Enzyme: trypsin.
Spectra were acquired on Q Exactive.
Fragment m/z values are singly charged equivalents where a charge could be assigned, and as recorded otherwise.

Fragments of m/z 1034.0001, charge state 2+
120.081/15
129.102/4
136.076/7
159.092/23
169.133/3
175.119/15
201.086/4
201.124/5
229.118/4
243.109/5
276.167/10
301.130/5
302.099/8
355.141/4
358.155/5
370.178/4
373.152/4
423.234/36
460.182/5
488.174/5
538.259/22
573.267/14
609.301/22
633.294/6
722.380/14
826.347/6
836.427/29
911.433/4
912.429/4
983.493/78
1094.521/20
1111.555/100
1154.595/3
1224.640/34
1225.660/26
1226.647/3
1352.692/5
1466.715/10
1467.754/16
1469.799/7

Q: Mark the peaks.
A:
120.081 Imm-F
159.092 Imm-W
175.119 y1
201.124 a2
229.118 b2
243.109 int(NQ)
276.167 y2
301.130 int(WN)
302.099 int(DEG)
355.141 int(EGW-H2O)
358.155 b3
373.152 int(EGW)
423.234 y3
488.174 int(DEGW)
538.259 y4
609.301 y5
722.380 y6
826.347 b7-NH3
836.427 y7
911.433 y15-NH3++
983.493 y8
1094.521 y9-NH3
1111.555 y9
1224.640 y10
1352.692 y11
1466.715 y12

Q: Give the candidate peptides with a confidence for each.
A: LDEGWNQIQFNLADFTR (confidence 99%)

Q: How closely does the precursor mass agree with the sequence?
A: Compared with the calculated m/z (1034.0002), the error amounts to -0.1 ppm.